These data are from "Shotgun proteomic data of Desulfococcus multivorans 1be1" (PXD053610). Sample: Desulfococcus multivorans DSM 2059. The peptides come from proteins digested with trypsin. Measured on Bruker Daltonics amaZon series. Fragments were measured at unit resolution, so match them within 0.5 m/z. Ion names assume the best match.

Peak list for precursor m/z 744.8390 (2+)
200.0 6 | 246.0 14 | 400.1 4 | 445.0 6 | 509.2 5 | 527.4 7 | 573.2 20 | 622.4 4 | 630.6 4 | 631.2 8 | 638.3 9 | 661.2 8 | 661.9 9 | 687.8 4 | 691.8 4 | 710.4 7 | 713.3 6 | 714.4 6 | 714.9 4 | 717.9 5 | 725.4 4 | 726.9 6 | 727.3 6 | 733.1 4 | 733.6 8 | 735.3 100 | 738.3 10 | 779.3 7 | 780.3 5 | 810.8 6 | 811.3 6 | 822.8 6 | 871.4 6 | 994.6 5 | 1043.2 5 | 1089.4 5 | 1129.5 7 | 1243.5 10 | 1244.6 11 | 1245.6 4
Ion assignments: y2 246.0; b3 400.1; y5 573.2; y10(2+) 638.3; b5-17 661.2; y11(2+) 687.8; b6 779.3; y7 811.3; y9 1089.4; b10 1243.5
Candidates:
* NVWFMTHPDDAR 0.99
PTMs: none | Intensity explained: 24% | Bond coverage: 7 of 11 | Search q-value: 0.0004 | Protein: FAD-dependent pyridine nucleotide-disulfide oxidoreductase (dsmv_2697, S7V3F7) | Protein positions: 138-149